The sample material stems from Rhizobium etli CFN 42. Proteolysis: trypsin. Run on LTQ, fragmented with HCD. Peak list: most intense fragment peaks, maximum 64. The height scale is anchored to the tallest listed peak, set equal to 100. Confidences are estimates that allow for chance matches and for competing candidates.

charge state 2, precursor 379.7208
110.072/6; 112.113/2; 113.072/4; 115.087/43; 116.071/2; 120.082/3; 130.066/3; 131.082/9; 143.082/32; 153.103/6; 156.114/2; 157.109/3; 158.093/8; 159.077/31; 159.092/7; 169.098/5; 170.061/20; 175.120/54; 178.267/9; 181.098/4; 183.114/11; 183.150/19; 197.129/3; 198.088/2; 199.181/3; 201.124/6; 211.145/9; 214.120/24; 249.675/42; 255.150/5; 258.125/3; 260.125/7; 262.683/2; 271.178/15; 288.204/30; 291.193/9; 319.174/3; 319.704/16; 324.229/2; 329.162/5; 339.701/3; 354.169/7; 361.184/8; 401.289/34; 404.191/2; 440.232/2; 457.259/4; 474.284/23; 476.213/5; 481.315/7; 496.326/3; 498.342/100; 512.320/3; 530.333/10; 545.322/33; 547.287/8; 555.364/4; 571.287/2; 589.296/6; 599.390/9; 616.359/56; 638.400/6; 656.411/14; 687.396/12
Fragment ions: 616.359 (y5) | 175.120 (y1) | 115.087 (a2) | 545.322 (y4) | 143.082 (b2) | 288.204 (y2) | 214.120 (b3) | 474.284 (y3) | 271.178 (y2-NH3) | 687.396 (y6) | 158.093 (y1-NH3) | 159.092 (imm W) | 329.162 (int. AAW) | 457.259 (y3-NH3) | 258.125 (int. AW) | 157.109 (y1-H2O)
Candidate: AAAAWLR
Estimated confidence: very high
Also possible: none
Elemental formula: C35H55N11O8; Calculated mass: 757.4235 Da; Mass error: +4.7 ppm; Matched intensity: 42%; Cleavages seen: 6 of 6; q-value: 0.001; From protein: Phosphatase protein (RHE_CH03063, Q2K5Q6); Taxon: Rhizobium etli; Observed mass: 757.427 Da; Stretches of unproven order: none